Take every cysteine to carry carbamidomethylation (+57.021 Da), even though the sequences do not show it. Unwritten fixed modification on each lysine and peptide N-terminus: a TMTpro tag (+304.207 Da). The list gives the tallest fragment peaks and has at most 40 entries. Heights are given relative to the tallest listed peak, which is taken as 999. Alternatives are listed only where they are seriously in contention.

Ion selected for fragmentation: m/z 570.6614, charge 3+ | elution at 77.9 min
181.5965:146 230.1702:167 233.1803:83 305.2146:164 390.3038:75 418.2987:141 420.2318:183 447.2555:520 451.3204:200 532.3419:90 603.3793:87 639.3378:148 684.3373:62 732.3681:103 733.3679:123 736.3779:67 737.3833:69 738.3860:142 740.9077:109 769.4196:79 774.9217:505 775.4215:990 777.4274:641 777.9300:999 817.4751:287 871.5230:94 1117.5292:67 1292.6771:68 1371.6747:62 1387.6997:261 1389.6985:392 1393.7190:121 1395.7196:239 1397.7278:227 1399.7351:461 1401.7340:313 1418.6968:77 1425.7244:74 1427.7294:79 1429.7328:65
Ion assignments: 451.3204: y1 +K; 871.5230: y5; 1292.6771: y9; 418.2987: b1 +I; 532.3419: b2 +N; 603.3793: b3 +A; 390.3038: a1; 305.2146: intact tag
Match: INAVDYASVK + a sodium ion in place of a proton (+21.982 Da) (site open)
Confidence in the match: low, 40%
Also possible: n/a

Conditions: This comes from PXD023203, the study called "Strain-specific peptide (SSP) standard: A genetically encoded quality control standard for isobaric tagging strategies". The sample was obtained from Mus musculus. The digestion used trypsin. Instrument: Orbitrap Eclipse (fragmentation by HCD).